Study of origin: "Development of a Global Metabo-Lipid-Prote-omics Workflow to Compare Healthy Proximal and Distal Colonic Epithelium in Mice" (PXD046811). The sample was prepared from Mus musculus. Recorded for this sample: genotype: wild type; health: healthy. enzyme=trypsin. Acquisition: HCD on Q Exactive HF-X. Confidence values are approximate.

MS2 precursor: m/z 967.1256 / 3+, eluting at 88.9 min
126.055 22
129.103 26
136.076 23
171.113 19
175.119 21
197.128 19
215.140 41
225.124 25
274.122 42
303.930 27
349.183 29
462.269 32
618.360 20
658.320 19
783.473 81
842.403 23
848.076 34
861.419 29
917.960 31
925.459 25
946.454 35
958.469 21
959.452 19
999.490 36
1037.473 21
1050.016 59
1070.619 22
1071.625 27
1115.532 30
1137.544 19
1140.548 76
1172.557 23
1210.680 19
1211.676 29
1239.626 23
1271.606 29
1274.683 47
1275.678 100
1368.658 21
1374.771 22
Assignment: ELDPTNMTYITNQAAVHFEKGDYNK
Conf.: very likely
Elemental formula: C127H191N33O43S
Monoisotopic mass: 2898.3494 Da
Mass error: +1.9 ppm
Intensity explained: 32%
Cleavages seen: 8 of 24
Source protein: Stress-induced-phosphoprotein 1 (Stip1, Q60864)
Protein positions: 253-277
Protein's organism: Mus musculus
Observed mass: 2898.355 Da
Order taken from the database: E1-D3, P4-T5, T11-V16, H17-K25
Annotated peaks:
* 129.103 = y1-H2O
* 136.076 = immonium Y
* 215.140 = a2
* 225.124 = b2-H2O
* 848.076 = y22^3
* 861.419 = y15^2
* 917.960 = y16^2
* 999.490 = y17^2
* 1050.016 = y18^2
* 1115.532 = y19^2
* 1137.544 = y9
* 1172.557 = y20^2
* 1271.606 = y22^2